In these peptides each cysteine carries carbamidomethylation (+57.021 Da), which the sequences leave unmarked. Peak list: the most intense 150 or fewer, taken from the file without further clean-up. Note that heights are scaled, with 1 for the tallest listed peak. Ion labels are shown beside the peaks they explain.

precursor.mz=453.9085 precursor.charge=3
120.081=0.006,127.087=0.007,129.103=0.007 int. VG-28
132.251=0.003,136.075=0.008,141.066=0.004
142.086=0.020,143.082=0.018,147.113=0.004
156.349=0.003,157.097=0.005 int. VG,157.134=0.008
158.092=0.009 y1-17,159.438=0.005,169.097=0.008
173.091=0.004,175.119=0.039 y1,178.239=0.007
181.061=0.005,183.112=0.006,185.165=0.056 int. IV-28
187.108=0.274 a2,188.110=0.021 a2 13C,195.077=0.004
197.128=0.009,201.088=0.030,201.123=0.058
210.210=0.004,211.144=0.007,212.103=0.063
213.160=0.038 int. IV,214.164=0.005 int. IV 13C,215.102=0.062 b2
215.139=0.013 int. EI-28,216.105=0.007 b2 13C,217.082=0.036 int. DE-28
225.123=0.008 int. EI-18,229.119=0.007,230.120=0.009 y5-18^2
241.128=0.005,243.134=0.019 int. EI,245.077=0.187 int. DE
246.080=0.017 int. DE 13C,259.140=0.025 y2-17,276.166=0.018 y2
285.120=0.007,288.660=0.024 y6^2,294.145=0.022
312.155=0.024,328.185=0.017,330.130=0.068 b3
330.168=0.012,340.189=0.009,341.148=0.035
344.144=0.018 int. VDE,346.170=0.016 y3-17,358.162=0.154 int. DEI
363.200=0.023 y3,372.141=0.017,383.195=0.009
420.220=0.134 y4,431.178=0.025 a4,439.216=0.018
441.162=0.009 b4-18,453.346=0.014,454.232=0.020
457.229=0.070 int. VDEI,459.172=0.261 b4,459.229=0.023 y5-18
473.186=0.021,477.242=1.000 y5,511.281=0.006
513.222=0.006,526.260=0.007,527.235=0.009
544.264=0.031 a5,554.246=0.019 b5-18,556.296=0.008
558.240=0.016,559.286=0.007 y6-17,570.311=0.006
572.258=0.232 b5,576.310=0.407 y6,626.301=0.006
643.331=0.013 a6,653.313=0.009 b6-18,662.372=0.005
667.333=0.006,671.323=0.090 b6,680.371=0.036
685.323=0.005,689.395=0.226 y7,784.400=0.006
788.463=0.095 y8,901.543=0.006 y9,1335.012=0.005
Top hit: DVDEIVLVGGSTR
ID confidence: almost certain, 99%
Competing matches: n/a
Modifications: none
Chemical formula: C57H98N16O22
Calculated mass: 1358.7042 Da
Explained intensity: 85%
Cleavages seen: 11 of 12
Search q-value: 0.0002
Order taken from the database: D1-V2

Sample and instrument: The study's record names Spodoptera frugiperda and Trichoplusia ni. Recorded for this sample: strain: High Five; material: cells; extract: tryptic peptides, high pH reversed-phase prefractionated; method: MaxQuant Andromeda peak list, HCD FTMS. Enzymatic digestion was performed using trypsin. Charge deconvolution was applied to those fragments whose charge was readable.